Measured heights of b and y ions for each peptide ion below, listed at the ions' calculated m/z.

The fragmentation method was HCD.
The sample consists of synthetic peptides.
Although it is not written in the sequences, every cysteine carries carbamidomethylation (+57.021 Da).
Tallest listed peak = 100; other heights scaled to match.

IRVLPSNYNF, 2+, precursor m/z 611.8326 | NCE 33
166.09 24 y1
270.19 9 b2
280.13 16 y2
290.20 2 b5²⁺
369.26 9 b3
390.74 2 b7²⁺
472.27 10 b8²⁺
482.34 86 b4
666.43 17 b6
741.32 8 y6
780.47 100 b7
943.54 34 b8
1057.58 16 b9

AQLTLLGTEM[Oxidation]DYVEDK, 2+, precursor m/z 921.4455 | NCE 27
147.11 3 y1
200.10 38 b2
262.14 8 y2
313.19 19 b3
391.18 12 y3
414.23 15 b4
490.25 8 y4
527.32 15 b5
640.40 13 b6
653.31 7 y5
658.29 3 y11²⁺
697.42 2 b7
714.83 4 y12²⁺
765.36 2 y13²⁺
768.34 3 y6
798.47 1 b8
821.90 3 y14²⁺
915.38 6 y7
1044.42 9 y8
1145.47 13 y9
1189.58 1 b11
1202.49 100 y10
1315.57 48 y11
1428.66 17 y12
1451.71 1 b13
1529.70 15 y13
1642.79 8 y14

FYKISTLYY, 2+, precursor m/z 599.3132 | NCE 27
182.08 83 y1
311.14 8 b2
345.14 77 y2
427.24 4 b7²⁺
439.23 4 b3
508.78 2 b8²⁺
552.32 12 b4
639.35 6 b5
740.40 24 b6
759.39 1 y6
853.48 100 b7
887.49 31 y7
1016.55 35 b8
1050.55 8 y8

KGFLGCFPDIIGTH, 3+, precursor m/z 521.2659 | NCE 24
156.08 8 y1
214.12 4 y4²⁺
257.12 2 y2
270.66 3 y5²⁺
314.15 26 y3
332.17 9 b6²⁺
376.70 100 y7²⁺
405.70 2 b7²⁺
427.23 35 y4
446.28 6 b4
450.23 10 y8²⁺
454.23 2 b8²⁺
503.30 5 b5
511.74 9 b9²⁺
540.31 18 y5
568.28 3 b10²⁺
655.34 22 y6
663.33 61 b6
752.39 69 y7
810.40 57 b7
899.46 3 y8
1022.48 18 b9
1135.56 7 b10

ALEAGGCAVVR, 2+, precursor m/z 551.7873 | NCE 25
175.12 16 y1
185.13 82 b2
274.19 19 y2
302.67 2 y5²⁺
314.17 43 b3
331.18 1 y6²⁺
359.69 6 y7²⁺
373.26 12 y3
385.21 15 b4
395.21 4 y8²⁺
442.23 5 b5
444.29 15 y4
459.73 24 y9²⁺
516.27 9 y10²⁺
604.32 9 y5
661.35 27 y6
718.37 100 y7
730.32 2 b8
789.40 93 y8
829.39 2 b9
918.45 73 y9
928.46 1 b10

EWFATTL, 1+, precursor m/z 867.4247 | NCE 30
233.15 16 y2
316.13 100 b2
334.20 5 y3
463.20 49 b3
534.23 11 b4
635.28 8 b5

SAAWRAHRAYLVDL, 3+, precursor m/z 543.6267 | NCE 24
132.10 33 y1
159.08 6 b2
247.13 42 y2
346.20 2 y3
585.80 4 b10²⁺
642.34 29 b11²⁺
691.88 90 b12²⁺
700.38 3 y11²⁺
735.90 15 y12²⁺
749.39 100 b13²⁺
771.42 2 y13²⁺

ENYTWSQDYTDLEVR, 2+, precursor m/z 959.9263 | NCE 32
175.12 20 y1
244.09 43 b2
274.19 25 y2
403.23 10 y3
407.16 14 b3
508.20 6 b4
516.31 33 y4
631.34 7 y5
732.39 17 y6
895.45 39 y7
1010.48 36 y8
1138.54 28 y9
1225.57 100 y10
1411.65 64 y11
1512.70 36 y12
1675.76 6 y13

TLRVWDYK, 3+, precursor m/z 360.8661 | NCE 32
147.11 64 y1
186.12 2 b3²⁺
215.14 3 b2
310.18 100 y2
371.24 18 b3
425.20 12 y3
433.73 7 y6²⁺
470.31 6 b4
490.27 14 y7²⁺
611.28 4 y4
656.39 1 b5
710.35 2 y5
771.41 4 b6

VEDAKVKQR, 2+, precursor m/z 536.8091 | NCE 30
175.12 39 y1
229.12 28 b2
303.18 12 y2
329.72 9 y5²⁺
344.15 35 b3
365.24 60 y6²⁺
415.18 10 b4
422.75 100 y7²⁺
431.27 34 y3
487.27 69 y8²⁺
530.34 53 y4
642.35 14 b6
658.44 26 y5
729.47 19 y6
844.50 52 y7
973.54 7 y8